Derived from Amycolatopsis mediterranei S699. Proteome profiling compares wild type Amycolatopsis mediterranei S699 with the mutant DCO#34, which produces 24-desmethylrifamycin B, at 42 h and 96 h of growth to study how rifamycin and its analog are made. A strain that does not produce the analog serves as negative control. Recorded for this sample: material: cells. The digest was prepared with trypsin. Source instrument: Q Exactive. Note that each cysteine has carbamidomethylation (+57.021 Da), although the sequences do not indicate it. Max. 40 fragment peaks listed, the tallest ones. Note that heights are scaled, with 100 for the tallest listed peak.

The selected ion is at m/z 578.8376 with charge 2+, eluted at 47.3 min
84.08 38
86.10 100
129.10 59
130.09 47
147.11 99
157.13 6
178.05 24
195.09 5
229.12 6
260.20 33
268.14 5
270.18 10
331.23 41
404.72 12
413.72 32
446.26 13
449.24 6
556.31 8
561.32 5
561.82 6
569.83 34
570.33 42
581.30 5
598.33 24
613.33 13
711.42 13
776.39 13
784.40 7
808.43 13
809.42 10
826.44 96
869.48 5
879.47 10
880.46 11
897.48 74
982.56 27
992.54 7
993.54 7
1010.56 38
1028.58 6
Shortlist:
* QREALIDALK - confident, 99%
PTMs: none | Error: -0.5 ppm | Share of listed intensity explained: 90% | Cleavages seen: 5 of 9 | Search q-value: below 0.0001 | Source protein: Integration host factor (RAM_43155, A0A9R0UDS7) | Protein positions: 80-89 | Neutral mass: 1155.661 Da
Fragment assignments:
immonium K-NH3: 84.08
immonium L/I: 86.10
y1-H2O: 129.10
y1-NH3: 130.09
y1: 147.11
int ID: 229.12
y2: 260.20
b2-NH3: 268.14
y3: 331.23
b7-H2O 2+: 404.72
b7 2+: 413.72
y4: 446.26
b8 2+: 449.24
precursor-H2O 2+: 569.83
a5: 570.33
b5-NH3: 581.30
b5: 598.33
b6: 711.42
b7-H2O: 808.43
b7-NH3: 809.42
b7: 826.44
a8: 869.48
b8-H2O: 879.47
b8-NH3: 880.46
b8: 897.48
a9: 982.56
b9-H2O: 992.54
b9-NH3: 993.54
b9: 1010.56